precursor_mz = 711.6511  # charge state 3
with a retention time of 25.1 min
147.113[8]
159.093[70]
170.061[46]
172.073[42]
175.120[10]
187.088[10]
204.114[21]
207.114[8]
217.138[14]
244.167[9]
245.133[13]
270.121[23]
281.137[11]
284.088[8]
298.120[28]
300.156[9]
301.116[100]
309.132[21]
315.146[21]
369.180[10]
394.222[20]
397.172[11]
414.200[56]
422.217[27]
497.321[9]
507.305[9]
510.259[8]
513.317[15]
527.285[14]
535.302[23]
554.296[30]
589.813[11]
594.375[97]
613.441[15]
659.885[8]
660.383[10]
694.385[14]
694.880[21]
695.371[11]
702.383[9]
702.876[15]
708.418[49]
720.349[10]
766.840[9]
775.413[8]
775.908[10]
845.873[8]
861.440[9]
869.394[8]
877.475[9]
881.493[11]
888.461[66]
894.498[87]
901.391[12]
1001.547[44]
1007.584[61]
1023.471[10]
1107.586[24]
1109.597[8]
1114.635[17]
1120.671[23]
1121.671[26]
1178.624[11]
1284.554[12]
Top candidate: WQQGTTFTC(cam)GVM(ox)HEALHN - 90%
Modifications: carbamidomethylation on C9 and oxidation on M12
Chemical formula: C91H133N27O29S2
Precursor mass error: +5.2 ppm
Intensity explained: 14%
Cleavages seen: 7 of 17
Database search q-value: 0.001
From protein: Immunoglobulin gamma 1 heavy chain constant region (IGHC1, Q95M34)
Position in protein: 307-324
Observed mass: 2131.931 Da
Cleavage: one end was not made by the enzyme
Assigned peaks:
- y(2), 270.12
- y(6), 720.35
- y(9), 1023.47
- y(11), 1284.55
- y(13)^2, 766.84
- y(15)^2, 845.87
- b(2), 315.15
- y(16)-NH3^2, 901.39
- b(2)-NH3, 298.12
- immonium W, 159.09

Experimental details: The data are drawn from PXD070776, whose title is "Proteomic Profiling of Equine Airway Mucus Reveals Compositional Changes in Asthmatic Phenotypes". Organism(s): Equus caballus. Proteolytic enzyme: trypsin. The spectra come from Q Exactive HF, and fragmentation was by HCD.